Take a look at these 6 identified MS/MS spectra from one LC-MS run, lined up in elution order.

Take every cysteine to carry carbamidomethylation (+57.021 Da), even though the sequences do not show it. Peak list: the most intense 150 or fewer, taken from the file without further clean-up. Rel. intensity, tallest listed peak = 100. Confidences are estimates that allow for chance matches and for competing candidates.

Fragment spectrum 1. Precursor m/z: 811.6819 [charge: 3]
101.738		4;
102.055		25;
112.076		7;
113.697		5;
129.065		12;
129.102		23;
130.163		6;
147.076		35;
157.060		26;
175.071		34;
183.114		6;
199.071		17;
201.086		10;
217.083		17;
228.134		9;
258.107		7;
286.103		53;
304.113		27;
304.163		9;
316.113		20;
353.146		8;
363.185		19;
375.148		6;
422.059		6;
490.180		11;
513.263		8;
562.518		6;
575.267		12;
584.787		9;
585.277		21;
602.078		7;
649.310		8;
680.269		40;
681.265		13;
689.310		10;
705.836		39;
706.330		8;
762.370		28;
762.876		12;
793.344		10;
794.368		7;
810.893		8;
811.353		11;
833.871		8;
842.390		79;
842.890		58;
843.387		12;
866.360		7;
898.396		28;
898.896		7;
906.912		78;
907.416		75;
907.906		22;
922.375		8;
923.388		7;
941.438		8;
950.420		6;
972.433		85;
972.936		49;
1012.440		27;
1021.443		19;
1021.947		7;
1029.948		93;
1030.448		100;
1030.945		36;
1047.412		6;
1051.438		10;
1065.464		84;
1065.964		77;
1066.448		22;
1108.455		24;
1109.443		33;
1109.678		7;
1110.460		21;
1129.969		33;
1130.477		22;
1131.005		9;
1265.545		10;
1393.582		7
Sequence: SSEADMECLNQRPPENPDTDK, secure
Mass error: +0.8 ppm
Protein: Heat shock protein 105 kDa (HSPH1, Q92598)
Position in protein: 509-529
Species: Homo sapiens
Residues whose order the peaks leave open: N10-Q11, P13-E15, P17-D18, T19-K21
Ions assigned:
y3: 363.185
y5: 575.267
y6: 689.310
y9: 1012.440
y10++: 584.787
y12++: 705.836
y13++: 762.370
y14++: 842.390
y15++: 906.912
y16++: 972.433
y17++: 1029.948
y18++: 1065.464
y19++: 1129.969
b2: 175.071
b3: 304.113
b4: 375.148
b5: 490.180
y1-H2O: 129.102
y14-NH3++: 833.871
y17-NH3++: 1021.443
b2-H2O: 157.060
b3-H2O: 286.103
a2: 147.076
internal SE-H2O: 199.071
internal EA: 201.086
internal SE: 217.083
internal LN: 228.134
internal EAD: 316.113
immonium E: 102.055
y13++ 13C: 762.876
y14++ 13C: 842.890
y14++ 13C2: 843.387
y15++ 13C: 907.416
y16++ 13C: 972.936
y17-NH3++ 13C: 1021.947
y17++ 13C: 1030.448
y17++ 13C2: 1030.945
y18++ 13C: 1065.964
y19++ 13C: 1130.477

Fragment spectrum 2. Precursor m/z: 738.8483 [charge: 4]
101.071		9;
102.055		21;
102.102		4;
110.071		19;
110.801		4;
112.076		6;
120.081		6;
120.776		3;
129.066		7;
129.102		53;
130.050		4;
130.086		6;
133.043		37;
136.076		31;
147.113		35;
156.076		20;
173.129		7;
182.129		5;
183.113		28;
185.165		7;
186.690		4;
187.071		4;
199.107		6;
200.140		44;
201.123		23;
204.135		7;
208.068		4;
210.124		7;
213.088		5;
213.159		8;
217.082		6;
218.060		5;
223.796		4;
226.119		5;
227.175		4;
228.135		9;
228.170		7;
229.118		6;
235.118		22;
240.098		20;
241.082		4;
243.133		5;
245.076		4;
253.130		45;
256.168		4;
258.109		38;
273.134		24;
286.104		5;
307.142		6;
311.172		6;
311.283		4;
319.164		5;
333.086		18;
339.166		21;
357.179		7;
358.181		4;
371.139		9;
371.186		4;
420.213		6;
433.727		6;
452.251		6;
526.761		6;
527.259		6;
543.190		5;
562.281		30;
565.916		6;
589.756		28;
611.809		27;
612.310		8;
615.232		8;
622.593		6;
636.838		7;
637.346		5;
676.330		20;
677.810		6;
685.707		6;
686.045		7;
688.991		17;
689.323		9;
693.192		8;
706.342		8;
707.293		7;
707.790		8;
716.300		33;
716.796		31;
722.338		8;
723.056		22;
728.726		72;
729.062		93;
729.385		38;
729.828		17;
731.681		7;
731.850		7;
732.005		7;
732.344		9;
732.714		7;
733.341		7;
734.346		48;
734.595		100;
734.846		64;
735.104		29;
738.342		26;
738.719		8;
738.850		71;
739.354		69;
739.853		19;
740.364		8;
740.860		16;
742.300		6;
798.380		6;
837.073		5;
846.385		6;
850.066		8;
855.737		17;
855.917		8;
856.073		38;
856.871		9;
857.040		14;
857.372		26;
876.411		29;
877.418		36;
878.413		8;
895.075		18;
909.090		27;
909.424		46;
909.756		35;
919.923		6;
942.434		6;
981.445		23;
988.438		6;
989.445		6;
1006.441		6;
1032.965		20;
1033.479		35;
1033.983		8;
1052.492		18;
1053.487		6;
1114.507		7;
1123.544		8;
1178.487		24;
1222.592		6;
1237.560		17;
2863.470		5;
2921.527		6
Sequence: QVCGDSIKPEETEQEVAADETRNLPH, secure
Mass error: +2.5 ppm
Protein: Target of EGR1 protein 1 (TOE1, Q96GM8)
Position in protein: 369-394
Species: Homo sapiens
Residues whose order the peaks leave open: Q1-V2, G4-D5, S6-I7, P9-E10, E11-Q14, A18-D19, E20-L24
Ions assigned:
y1: 156.076
y2: 253.130
y7++: 433.727
y9: 1052.492
y9++: 526.761
y10: 1123.544
y10++: 562.281
y11: 1222.592
y11++: 611.809
y12++: 676.330
y16++: 919.923
y18++: 1032.965
y18+++: 688.991
y19+++: 731.681
y21+++: 798.380
y23+++: 855.737
y24+++: 909.090
b2: 228.135
b10: 1114.507
y2-H2O: 235.118
y13-NH3++: 731.850
y15-H2O++: 846.385
b2-H2O: 210.124
b3-NH3: 371.139
b5-NH3: 543.190
b15-H2O++: 856.871
b15-NH3++: 857.372
b17-NH3++: 942.434
a1: 101.071
a2: 200.140
p-H2O++++: 734.346
p-NH3++++: 734.595
internal AAD: 258.109
internal CGD: 333.086
immonium E: 102.055
immonium H: 110.071
immonium C(cam): 133.043
y9++ 13C: 527.259
y11++ 13C: 612.310
y18+++ 13C: 689.323
p-NH3++++ 13C: 734.846
y23+++ 13C: 856.073
y24+++ 13C: 909.424
y24+++ 13C2: 909.756
y9 13C: 1053.487

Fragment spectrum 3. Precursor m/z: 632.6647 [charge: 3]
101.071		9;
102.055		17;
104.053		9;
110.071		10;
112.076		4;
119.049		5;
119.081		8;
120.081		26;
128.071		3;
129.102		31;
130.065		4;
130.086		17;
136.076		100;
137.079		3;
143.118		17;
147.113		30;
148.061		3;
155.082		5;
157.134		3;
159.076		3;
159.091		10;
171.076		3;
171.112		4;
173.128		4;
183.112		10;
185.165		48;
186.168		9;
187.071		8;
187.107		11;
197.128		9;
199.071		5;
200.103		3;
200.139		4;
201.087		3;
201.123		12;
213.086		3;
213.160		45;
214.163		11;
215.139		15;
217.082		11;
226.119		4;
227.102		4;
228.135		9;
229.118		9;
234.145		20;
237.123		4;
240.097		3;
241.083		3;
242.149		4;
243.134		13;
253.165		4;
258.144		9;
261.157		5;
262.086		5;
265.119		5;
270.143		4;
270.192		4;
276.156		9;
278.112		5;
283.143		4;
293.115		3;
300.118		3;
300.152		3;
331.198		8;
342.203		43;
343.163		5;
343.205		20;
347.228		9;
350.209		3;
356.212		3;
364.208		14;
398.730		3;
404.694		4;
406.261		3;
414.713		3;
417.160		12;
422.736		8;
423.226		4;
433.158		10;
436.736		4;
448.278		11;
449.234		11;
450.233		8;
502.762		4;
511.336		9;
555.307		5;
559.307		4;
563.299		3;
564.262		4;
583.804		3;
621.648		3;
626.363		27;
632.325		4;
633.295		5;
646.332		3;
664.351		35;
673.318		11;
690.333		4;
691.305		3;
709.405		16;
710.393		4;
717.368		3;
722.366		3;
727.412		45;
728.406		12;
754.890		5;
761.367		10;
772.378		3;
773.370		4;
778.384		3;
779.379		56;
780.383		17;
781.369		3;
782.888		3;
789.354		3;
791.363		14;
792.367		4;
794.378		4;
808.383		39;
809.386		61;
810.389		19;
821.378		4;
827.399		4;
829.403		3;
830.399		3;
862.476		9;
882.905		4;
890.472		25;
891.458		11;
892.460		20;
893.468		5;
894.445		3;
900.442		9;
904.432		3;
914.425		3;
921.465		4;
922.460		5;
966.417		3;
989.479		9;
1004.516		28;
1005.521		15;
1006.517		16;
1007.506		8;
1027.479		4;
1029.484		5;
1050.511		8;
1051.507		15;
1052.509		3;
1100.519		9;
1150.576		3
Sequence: LRLQDTYNLDTDTISK, secure
Mass error: +4.6 ppm
Protein: Prolyl 4-hydroxylase subunit alpha-1 (P4HA1, P13674)
Position in protein: 135-150
Species: Homo sapiens
Residues whose order the peaks leave open: L1-R2, L3-Q4
Ions assigned:
y1: 147.113
y2: 234.145
y3: 347.228
y4: 448.278
y5: 563.299
y6: 664.351
y7: 779.379
y8: 892.460
b2: 270.192
b4: 511.336
b5: 626.363
b6: 727.412
b6++: 364.208
b7: 890.472
b8: 1004.516
b8++: 502.762
b9++: 559.307
y1-H2O: 129.102
y1-NH3: 130.086
y7-H2O: 761.367
y9-NH3: 989.479
b2-NH3: 253.165
b6-H2O: 709.405
b7-H2O++: 436.736
a7: 862.476
internal NLD: 343.163
internal DTDT: 433.158
immonium Q: 101.071
immonium Y: 136.076
immonium Y 13C: 137.079
y7 13C: 780.383
y8 13C: 893.468
b8 13C: 1005.521
b8 13C2: 1006.517

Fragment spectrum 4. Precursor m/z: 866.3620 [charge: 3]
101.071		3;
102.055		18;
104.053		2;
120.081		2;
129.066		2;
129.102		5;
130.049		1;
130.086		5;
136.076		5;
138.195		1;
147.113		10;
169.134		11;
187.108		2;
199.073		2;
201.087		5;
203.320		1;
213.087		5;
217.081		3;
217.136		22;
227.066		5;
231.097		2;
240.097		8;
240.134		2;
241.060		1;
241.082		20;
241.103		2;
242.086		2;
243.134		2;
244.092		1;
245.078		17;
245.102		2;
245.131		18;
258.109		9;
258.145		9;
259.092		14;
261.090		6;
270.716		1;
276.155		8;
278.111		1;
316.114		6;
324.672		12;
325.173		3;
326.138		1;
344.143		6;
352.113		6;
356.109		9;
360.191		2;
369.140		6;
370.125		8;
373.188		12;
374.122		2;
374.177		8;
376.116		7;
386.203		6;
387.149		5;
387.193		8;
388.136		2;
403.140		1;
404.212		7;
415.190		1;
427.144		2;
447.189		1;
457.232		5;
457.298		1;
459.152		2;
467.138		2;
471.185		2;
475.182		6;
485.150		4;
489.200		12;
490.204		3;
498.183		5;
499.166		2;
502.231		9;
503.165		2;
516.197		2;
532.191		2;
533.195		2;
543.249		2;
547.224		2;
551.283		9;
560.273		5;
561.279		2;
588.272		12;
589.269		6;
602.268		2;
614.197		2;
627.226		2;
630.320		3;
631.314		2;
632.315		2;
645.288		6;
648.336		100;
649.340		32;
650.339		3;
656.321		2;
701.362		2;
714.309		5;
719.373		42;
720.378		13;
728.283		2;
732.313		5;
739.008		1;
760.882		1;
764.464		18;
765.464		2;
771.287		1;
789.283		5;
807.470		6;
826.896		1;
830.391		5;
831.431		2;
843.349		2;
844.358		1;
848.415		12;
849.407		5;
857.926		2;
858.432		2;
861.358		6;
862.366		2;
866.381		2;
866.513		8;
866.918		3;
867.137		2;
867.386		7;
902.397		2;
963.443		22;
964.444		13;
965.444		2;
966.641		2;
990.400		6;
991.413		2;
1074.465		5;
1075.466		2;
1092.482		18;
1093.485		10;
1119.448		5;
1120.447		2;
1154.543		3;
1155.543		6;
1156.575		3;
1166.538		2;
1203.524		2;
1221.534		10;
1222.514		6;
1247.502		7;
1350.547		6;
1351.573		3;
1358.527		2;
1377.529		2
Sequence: LMEDVGSEEEQEEEDEAPFQEK, secure
Mass error: -0.2 ppm
Protein: Nuclear ubiquitous casein and cyclin-dependent kinase substrate 1 (NUCKS1, Q9H1E3)
Position in protein: 107-128
Species: Homo sapiens
Residues whose order the peaks leave open: L1-M2
Ions assigned:
y1: 147.113
y2: 276.155
y3: 404.212
y4: 551.283
y5: 648.336
y5++: 324.672
y6: 719.373
y6++: 360.191
y7: 848.415
y8: 963.443
y9: 1092.482
y10: 1221.534
y11: 1350.547
b2: 245.131
b3: 374.177
b4: 489.200
b5: 588.272
b6: 645.288
b7: 732.313
b8: 861.358
b9: 990.400
b10: 1119.448
b11: 1247.502
y1-H2O: 129.102
y1-NH3: 130.086
y2-H2O: 258.145
y3-H2O: 386.203
y3-NH3: 387.193
y5-H2O: 630.320
y5-NH3: 631.314
y6-H2O: 701.362
y7-H2O: 830.391
y9-H2O: 1074.465
y10-H2O: 1203.524
y10-H2O++: 602.268
b4-H2O: 471.185
b7-H2O: 714.309
b8-H2O: 843.349
b12-H2O: 1358.527
a2: 217.136
a5: 560.273
internal SE-H2O: 199.073
internal EA: 201.087
internal SE: 217.081
internal ED-H2O: 227.066
internal EE-CO: 231.097
internal EQ-H2O: 240.097
internal EE-H2O: 241.082
internal ED: 245.078
internal EQ: 258.109
internal EE: 259.092
internal ME: 261.090
internal DEA: 316.114
internal EDV: 344.143
internal EEQ-H2O: 369.140
internal EEE-H2O: 370.125
internal PFQ: 373.188
internal MED: 376.116
internal EEQ: 387.149
internal EEE: 388.136
internal MEDV: 475.182
internal PFQE: 502.231
internal EEED: 503.165
immonium Q: 101.071
immonium E: 102.055
immonium M: 104.053
immonium F: 120.081
internal EE-H2O 13C: 242.086
y5++ 13C: 325.173
b4 13C: 490.204
a5 13C: 561.279
y5 13C: 649.340
y5 13C2: 650.339
y6 13C: 720.378
b8-H2O 13C: 844.358
b8 13C: 862.366
y8 13C: 964.444
y8 13C2: 965.444
y9-H2O 13C: 1075.466
y9 13C: 1093.485
b10 13C: 1120.447

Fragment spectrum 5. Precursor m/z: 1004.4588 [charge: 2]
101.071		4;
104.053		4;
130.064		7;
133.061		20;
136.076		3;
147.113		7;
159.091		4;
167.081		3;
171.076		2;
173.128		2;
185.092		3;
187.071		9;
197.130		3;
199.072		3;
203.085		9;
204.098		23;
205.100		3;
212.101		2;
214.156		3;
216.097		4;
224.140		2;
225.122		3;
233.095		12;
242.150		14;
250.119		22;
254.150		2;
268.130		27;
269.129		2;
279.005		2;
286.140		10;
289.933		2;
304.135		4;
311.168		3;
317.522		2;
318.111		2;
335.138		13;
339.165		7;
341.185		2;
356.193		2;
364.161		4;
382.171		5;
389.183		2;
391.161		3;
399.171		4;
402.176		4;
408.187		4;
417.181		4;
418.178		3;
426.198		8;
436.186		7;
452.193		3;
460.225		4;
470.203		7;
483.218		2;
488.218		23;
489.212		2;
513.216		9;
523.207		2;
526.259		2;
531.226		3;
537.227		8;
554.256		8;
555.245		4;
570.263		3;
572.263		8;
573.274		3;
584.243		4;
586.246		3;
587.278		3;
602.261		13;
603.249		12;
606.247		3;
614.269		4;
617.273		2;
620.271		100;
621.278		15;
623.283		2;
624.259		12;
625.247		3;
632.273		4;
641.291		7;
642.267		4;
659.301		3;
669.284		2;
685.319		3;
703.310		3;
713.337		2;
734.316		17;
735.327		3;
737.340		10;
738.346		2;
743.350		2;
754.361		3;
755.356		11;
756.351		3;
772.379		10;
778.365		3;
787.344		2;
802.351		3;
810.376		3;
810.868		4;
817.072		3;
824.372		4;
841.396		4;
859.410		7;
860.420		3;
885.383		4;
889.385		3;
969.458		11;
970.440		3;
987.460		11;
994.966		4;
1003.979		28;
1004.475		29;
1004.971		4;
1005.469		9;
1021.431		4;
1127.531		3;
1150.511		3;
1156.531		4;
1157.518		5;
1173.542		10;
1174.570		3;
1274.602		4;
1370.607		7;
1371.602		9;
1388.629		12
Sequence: QLNSESLSQWTNPSTMAN, secure
Mass error: +1.3 ppm
Protein: Serpin B5 (SERPINB5, P36952)
Position in protein: 249-266
Species: Homo sapiens
Residues whose order the peaks leave open: Q1-L2, S4-E5, P13-S14
Ions assigned:
y1: 133.061
y2: 204.098
y3: 335.138
y4: 436.186
y6: 620.271
y7: 734.316
y9: 1021.431
b2: 242.150
b3: 356.193
b5: 572.263
b6: 659.301
b7: 772.379
b8: 859.410
b9: 987.460
b10: 1173.542
b11: 1274.602
b12: 1388.629
y2-NH3: 187.071
y3-NH3: 318.111
y4-H2O: 418.178
y6-H2O: 602.261
y6-NH3: 603.249
b2-H2O: 224.140
b2-NH3: 225.122
b3-NH3: 339.165
b4-NH3: 426.198
b5-H2O: 554.256
b5-NH3: 555.245
b6-H2O: 641.291
b6-NH3: 642.267
b7-H2O: 754.361
b7-NH3: 755.356
b8-H2O: 841.396
b9-H2O: 969.458
b9-NH3: 970.440
b10-NH3: 1156.531
b12-H2O: 1370.607
b12-NH3: 1371.602
a1: 101.071
a2: 214.156
internal PS-H2O: 167.081
internal PS: 185.092
internal MA: 203.085
internal TM-CO: 205.100
internal NP: 212.101
internal SQ: 216.097
internal TM: 233.095
internal PST-H2O: 268.130
internal PST: 286.140
internal TMA: 304.135
internal STMA: 391.161
internal SQW: 402.176
internal PSTM: 417.181
internal PSTMA: 488.218
immonium M: 104.053
immonium W: 159.091
y6 13C: 621.278
b8 13C: 860.420

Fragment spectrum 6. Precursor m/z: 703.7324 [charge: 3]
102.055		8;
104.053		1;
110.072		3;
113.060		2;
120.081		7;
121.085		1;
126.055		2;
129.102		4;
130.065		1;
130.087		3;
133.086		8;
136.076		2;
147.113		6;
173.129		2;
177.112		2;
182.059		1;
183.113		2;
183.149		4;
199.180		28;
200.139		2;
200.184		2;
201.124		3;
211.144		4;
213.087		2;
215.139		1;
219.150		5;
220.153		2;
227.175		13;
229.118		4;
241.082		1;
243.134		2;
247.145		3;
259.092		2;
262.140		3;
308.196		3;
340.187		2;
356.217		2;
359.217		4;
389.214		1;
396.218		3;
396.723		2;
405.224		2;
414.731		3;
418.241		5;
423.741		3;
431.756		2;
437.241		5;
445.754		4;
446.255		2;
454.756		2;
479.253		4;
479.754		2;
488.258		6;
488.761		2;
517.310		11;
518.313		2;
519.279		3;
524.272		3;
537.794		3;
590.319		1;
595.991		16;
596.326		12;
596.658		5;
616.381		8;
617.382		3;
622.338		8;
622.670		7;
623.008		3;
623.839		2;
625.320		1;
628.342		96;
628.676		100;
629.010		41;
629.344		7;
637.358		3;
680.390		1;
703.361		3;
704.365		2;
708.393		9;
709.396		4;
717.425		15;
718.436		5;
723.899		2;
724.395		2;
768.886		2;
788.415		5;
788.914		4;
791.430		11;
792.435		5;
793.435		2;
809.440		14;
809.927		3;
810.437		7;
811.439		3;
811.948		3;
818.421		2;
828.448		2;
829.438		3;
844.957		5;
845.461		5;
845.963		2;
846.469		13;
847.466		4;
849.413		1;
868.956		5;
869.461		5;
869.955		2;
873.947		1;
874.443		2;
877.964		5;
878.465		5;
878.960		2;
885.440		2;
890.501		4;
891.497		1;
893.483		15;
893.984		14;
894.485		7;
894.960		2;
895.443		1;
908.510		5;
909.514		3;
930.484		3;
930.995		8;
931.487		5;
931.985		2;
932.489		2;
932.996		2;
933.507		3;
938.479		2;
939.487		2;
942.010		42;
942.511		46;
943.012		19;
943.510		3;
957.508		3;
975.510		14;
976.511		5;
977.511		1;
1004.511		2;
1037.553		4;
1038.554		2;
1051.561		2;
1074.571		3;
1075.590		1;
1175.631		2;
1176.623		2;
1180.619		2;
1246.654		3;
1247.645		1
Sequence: LLPPLESLATVEETVVRDK, secure
Mass error: +1.2 ppm
Protein: Serine/threonine-protein phosphatase 2A 65 kDa regulatory subunit A alpha isoform (PPP2R1A, P30153)
Position in protein: 89-107
Species: Homo sapiens
Residues whose order the peaks leave open: S7-L8
Ions assigned:
y1: 147.113
y2: 262.140
y3: 418.241
y4: 517.310
y5: 616.381
y6: 717.425
y6++: 359.217
y7: 846.469
y7++: 423.741
y8: 975.510
y8++: 488.258
y9: 1074.571
y9++: 537.794
y10: 1175.631
y11: 1246.654
y11++: 623.839
y13++: 723.899
y14++: 788.415
y15++: 844.957
y16++: 893.483
y16+++: 595.991
y17++: 942.010
y17+++: 628.342
b2: 227.175
y1-H2O: 129.102
y1-NH3: 130.087
y7-NH3: 829.438
y7-H2O++: 414.731
y8-H2O: 957.508
y8-H2O++: 479.253
a2: 199.180
internal SL-CO: 173.129
internal SL-H2O: 183.113
internal LP-CO: 183.149
internal SL: 201.124
internal LP: 211.144
internal LE-CO: 215.139
internal VE: 229.118
internal EE-H2O: 241.082
internal LE: 243.134
internal EE: 259.092
internal LPP: 308.196
internal PLE: 340.187
internal PPLE: 437.241
internal PPLES: 524.272
internal PPLESL: 637.358
immonium E: 102.055
a2 13C: 200.184
y8-H2O++ 13C: 479.754
y8++ 13C: 488.761
y4 13C: 518.313
y16+++ 13C: 596.326
y16+++ 13C2: 596.658
y5 13C: 617.382
y17+++ 13C: 628.676
y17+++ 13C2: 629.010
y17+++ 13C3: 629.344
y13++ 13C: 724.395
y14++ 13C: 788.914
y15++ 13C: 845.461
y15++ 13C2: 845.963
y7 13C: 847.466
y16++ 13C: 893.984
y16++ 13C2: 894.485
y17++ 13C: 942.511
y17++ 13C2: 943.012
y17++ 13C3: 943.510
y8 13C: 976.511
y8 13C2: 977.511
Probably mixed in: ILEIEDLFSSLK, 2+, precursor 703.90. Ions: b3 356.217, y7 809.440, y8 938.479, y9 1051.561, y10 1180.619

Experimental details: Material from Homo sapiens was analysed. Sample conditions: material: colorectal tissue, microdissected cells (FFPE); clinical group: cancer. Tandem mass spectra were obtained by HCD.